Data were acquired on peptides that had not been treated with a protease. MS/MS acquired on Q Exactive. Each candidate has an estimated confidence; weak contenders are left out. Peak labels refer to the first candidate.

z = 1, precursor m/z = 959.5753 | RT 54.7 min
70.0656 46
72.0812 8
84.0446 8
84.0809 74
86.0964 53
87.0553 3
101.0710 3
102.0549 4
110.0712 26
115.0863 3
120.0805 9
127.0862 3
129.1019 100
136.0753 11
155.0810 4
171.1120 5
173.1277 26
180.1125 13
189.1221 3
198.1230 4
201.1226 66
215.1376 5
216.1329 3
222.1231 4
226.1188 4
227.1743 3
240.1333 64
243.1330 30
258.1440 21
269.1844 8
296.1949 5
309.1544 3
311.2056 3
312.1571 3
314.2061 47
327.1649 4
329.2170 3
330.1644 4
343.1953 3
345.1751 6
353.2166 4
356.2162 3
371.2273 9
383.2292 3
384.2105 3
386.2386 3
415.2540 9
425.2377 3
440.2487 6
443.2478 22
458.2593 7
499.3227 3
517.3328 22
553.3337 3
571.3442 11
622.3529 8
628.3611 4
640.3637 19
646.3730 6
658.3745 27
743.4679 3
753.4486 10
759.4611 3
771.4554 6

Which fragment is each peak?
- 189.1221: y2
- 517.3328: y5
- 646.3730: y6
- 759.4611: y7
- 201.1226: b2
- 314.2061: b3
- 443.2478: b4
- 571.3442: b5
- 658.3745: b6
- 771.4554: b7
- 171.1120: y2-H2O
- 371.2273: y4-H2O
- 499.3227: y5-H2O
- 628.3611: y6-H2O
- 425.2377: b4-H2O
- 553.3337: b5-H2O
- 640.3637: b6-H2O
- 753.4486: b7-H2O
- 173.1277: a2
- 415.2540: a4
- 743.4679: a7
- 240.1333: int SLG-H2O
- 258.1440: int SLG
- 311.2056: int KSL-H2O
- 327.1649: int EKS-H2O
- 329.2170: int KSL
- 345.1751: int EKS
- 356.2162: int LLE
- 386.2386: int KSLG
- 458.2593: int LEKS
- 84.0446: E-H2O immonium
- 84.0809: K-NH3 immonium
- 86.0964: L/I immonium
- 102.0549: E immonium

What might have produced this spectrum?
* SLLEKSLGL [very high]

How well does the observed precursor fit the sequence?
The theoretical m/z is 959.5772, which gives an error of -2.0 ppm.

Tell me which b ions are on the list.
b2, b3, b4, b5, b6 and b7.

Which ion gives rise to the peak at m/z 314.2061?
You are looking at b3 at m/z 314.2061, which corresponds to the first 3 residues (SLL), charge 1+.

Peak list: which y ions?
y2, y5, y6 and y7.